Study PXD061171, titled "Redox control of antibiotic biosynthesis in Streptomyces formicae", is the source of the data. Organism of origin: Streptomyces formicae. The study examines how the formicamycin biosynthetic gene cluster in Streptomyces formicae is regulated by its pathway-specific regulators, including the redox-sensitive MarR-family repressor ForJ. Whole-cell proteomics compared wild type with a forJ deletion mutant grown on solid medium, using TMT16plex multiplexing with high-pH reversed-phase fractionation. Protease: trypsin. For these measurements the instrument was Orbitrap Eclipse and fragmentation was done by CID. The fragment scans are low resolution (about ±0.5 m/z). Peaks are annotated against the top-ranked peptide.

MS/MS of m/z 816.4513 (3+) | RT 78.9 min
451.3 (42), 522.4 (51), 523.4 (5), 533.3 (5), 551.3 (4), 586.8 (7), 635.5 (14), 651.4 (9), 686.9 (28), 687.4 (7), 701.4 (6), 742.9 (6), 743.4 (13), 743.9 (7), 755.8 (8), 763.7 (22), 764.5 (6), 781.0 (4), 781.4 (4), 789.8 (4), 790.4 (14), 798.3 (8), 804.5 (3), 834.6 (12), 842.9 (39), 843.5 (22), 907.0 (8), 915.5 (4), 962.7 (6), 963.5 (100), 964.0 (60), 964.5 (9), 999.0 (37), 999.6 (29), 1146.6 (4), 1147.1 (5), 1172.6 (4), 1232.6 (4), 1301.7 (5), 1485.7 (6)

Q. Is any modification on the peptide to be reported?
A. Modified: yes (a TMTpro tag on the N-terminus and a TMTpro tag on K18).

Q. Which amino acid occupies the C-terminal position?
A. Lysine, written K.

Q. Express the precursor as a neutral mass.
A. Neutral mass = 3 × (m/z − 1.00728) = 2446.332 Da.

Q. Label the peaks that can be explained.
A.
mz,ion
451.3,y1
522.4,y2
523.4,y2 13C
533.3,b2
586.8,b9(2+)
635.5,y3
651.4,b10(2+)
686.9,b11(2+)
687.4,b4
743.4,b12(2+)
763.7,y4
764.5,y4 13C
834.6,y5
842.9,b14(2+)
907.0,b15(2+)
915.5,b6
962.7,y6
963.5,b16(2+)
999.0,b17(2+)
1172.6,b9
1301.7,b10
1485.7,b12

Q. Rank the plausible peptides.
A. (tmtpro)-NNPGEVDAAEALQAQLAK(tmtpro)
Match confidence: very strong, 99%

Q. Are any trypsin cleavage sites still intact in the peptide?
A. Missed sites: 0.

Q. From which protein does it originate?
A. Oligopeptide ABC transporter, periplasmic oligopeptide-binding protein OppA (KY5_5630, A0A291QGG7), residues 423 to 440.

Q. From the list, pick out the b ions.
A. b2, b4, b6, b9, b10, b11, b12, b14, b15, b16 and b17.